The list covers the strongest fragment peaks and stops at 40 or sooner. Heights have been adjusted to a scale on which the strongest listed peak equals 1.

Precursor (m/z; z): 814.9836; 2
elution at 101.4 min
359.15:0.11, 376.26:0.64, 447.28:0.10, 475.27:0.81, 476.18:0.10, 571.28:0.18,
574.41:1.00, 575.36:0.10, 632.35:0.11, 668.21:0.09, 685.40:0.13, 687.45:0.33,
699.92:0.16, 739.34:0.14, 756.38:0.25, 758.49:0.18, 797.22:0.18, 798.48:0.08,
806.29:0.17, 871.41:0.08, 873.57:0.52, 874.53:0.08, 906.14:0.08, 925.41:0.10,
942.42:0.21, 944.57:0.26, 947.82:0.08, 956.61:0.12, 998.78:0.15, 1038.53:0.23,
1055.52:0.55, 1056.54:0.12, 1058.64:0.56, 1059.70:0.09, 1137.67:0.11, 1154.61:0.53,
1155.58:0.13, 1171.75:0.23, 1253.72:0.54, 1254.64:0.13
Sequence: VMQVLNADAIVVK(tmt)
Match confidence: secure, 99%
Modifications: a TMT 6/10/11-plex tag on K13; Formula: C70[13C]4H130N17[15N]O20S; Calculated mass: 1627.9534 Da; Matched intensity: 90%; Bond coverage: 11 of 12; Taxon: Homo sapiens; Stretches of unproven order: V1-M2
Peak assignments:
ion	m/z
y1	376.26
y2	475.27
y3	574.41
y4	687.45
y5	758.49
y6	873.57
y7	944.57
y8	1058.64
y9	1171.75
y11 2+	699.92
b3	359.15
b5	571.28
b6	685.40
b7	756.38
b8	871.41
b9	942.42
b10	1055.52
b11	1154.61
b12	1253.72
b7-NH3	739.34
b9-NH3	925.41
b10-NH3	1038.53
b11-NH3	1137.67
precursor-H2O 2+	806.29
y2 iso1	476.18
y3 iso1	575.36
y6 iso1	874.53
b10 iso1	1056.54
y8 iso1	1059.70
b11 iso1	1155.58
b12 iso1	1254.64

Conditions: The sample was taken from Homo sapiens. The sample: strain: SH-SY5Y; material: cell lysate; extract: streptavidin enrichment of probe-labelled proteins. Digestion was done with trypsin. Mass spectrometer Orbitrap Fusion Lumos, fragmentation CID. MS2 resolution: low (0.5 m/z tolerance).